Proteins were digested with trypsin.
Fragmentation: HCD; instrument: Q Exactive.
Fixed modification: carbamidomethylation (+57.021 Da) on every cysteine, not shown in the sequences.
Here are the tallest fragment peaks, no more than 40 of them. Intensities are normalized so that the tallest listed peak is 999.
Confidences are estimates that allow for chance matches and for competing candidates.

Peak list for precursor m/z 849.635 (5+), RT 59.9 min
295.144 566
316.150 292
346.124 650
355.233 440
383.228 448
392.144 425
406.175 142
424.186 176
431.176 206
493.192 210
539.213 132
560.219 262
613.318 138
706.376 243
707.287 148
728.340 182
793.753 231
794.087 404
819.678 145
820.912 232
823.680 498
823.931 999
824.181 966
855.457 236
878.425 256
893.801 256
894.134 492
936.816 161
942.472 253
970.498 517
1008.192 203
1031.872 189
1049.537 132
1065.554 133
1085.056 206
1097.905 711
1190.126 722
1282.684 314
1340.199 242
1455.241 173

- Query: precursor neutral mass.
  The calculation (m/z − 1.00728) × 5 returns 4243.139 Da.

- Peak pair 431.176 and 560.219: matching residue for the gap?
  Between the peaks lies a gap of 129.043, matching glutamate (E), for which the residue mass is 129.043.

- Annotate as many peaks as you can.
  295.144 internal-FF
316.150 b3
346.124 internal-TDE
383.228 internal-PTAI
392.144 internal-DEF
406.175 internal-EFF-H2O
424.186 internal-EFF
431.176 b4
493.192 internal-TDEF
539.213 internal-DEFF
560.219 b5
613.318 internal-PTAITE
706.376 y11^2+
707.287 b6
793.753 y20^3+
794.087 y20^3+ isotope
820.912 y13^2+
855.457 y22^3+
878.425 y14^2+
893.801 y23^3+
894.134 y23^3+ isotope
936.816 y24^3+
942.472 y15^2+
970.498 y25^3+
1008.192 y26^3+
1031.872 y27^3+
1049.537 y17^2+
1065.554 y28^3+
1085.056 y18^2+
1097.905 y29^3+
1190.126 y20^2+
1282.684 y22^2+
1340.199 y23^2+
1455.241 y25^2+

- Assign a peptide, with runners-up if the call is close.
  - DVTDEFFVPTAITEN(+0.98)GKPIATIKDNDTVIFFNFRPDR - 90%

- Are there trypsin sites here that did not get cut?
  After K23; 1 in total.

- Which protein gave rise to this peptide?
  2,3-bisphosphoglycerate-independent phosphoglycerate mutase (gpmI, C7GDM9), residues 227 to 263.

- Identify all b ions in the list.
  b3, b4, b5 and b6.

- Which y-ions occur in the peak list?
  y11, y13, y14, y15, y17, y18, y20, y22, y23, y24, y25, y26, y27, y28 and y29.